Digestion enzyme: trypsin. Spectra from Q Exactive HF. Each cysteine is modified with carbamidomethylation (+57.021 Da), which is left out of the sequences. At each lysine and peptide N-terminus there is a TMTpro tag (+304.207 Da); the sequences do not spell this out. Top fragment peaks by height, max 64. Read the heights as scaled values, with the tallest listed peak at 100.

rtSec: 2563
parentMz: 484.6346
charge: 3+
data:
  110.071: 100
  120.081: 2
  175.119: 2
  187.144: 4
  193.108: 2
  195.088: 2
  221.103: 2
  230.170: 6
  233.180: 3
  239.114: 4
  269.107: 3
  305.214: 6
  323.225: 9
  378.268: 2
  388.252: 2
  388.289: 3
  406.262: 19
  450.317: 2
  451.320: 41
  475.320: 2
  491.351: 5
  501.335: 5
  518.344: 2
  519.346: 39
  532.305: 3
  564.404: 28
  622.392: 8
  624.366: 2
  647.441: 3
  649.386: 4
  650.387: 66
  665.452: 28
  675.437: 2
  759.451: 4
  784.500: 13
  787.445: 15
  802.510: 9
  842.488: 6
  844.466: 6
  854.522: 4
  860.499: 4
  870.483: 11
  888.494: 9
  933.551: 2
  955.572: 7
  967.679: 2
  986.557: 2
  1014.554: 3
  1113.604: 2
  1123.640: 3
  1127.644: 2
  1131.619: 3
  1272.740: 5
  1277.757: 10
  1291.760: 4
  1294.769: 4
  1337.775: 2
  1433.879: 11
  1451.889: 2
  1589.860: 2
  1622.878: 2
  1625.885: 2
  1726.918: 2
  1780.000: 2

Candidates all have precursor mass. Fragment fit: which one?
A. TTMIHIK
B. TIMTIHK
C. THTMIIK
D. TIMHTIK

Pick D, TIMHTIK. b and y ions matched: 4 for A, 6 for B, 4 for C and 10 for D.

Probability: 99%
Ion assignments: 110.071 -> imm H, 221.103 -> int(HT-18), 239.114 -> int(HT), 269.107 -> int(MH), 305.214 -> cleaved tag, 378.268 -> a1, 406.262 -> b1, 451.320 -> y1, 491.351 -> a2, 501.335 -> b2-18, 519.346 -> b2, 564.404 -> y2, 622.392 -> a3, 647.441 -> y3-18, 650.387 -> b3, 665.452 -> y3, 759.451 -> a4, 784.500 -> y4-18, 787.445 -> b4, 802.510 -> y4, 860.499 -> a5, 870.483 -> b5-18, 888.494 -> b5, 933.551 -> y5, 1451.889 -> precursor